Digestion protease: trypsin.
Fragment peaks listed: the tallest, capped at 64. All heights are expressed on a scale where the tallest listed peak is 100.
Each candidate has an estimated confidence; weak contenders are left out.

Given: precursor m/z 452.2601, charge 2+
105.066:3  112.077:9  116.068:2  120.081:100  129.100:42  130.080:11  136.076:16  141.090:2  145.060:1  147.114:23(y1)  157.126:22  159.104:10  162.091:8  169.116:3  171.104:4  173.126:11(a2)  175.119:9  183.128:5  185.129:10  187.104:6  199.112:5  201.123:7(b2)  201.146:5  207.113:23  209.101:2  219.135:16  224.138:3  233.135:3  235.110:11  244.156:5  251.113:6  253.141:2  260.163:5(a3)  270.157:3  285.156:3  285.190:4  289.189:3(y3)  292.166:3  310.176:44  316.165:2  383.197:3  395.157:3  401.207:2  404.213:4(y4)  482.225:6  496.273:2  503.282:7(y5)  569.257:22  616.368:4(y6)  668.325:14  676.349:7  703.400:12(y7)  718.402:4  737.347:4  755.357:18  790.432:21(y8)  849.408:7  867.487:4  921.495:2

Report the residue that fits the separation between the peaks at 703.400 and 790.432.
The gap amounts to 87.032; the matching residue is serine (S) at residue mass 87.032.

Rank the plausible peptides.
1) ISSLVDAAK: near certain, 99%